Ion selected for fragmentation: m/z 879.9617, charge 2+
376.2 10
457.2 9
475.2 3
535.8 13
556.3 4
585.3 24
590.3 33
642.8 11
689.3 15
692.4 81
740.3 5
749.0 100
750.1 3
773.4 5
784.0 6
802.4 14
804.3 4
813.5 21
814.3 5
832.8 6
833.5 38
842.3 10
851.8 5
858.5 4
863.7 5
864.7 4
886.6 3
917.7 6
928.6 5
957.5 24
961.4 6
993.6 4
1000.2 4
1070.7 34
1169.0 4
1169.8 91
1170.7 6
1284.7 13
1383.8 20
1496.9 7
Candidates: {"[TMT6plex]-DLADELALVDVIED": "confident, 99%"}
PTMs: a TMT 6/10/11-plex tag on the N-terminus
Molecular formula: C74[13C]4H128N15[15N]O29
Precursor mass error: -2.8 ppm
Matched intensity: 44%
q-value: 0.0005
Measured neutral mass: 1757.909 Da
Residues whose order the peaks leave open: D1-E5, E13-D14
Annotation:
mz,ion
376.2,y3
475.2,y4
590.3,y5
689.3,y6
802.4,y7
773.4,b5
886.6,b6
957.5,b7
1070.7,b8
1169.8,b9
1284.7,b10
1383.8,b11
1496.9,b12
457.2,y4-H2O
858.5,a6
1170.7,b9 isotope

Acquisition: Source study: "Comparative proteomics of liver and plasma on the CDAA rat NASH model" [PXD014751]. The sample derives from Rattus norvegicus. Sample details: strain: Han Wistar (RjHan:WI); time: 12 weeks on diet; diet: CDAA and CSAA animals mixed in one TMT plex. Proteolysis was carried out with trypsin. Fragmentation by CID; spectra measured on Orbitrap Fusion Lumos. Fragment masses are of low resolution, good to about 0.5 m/z.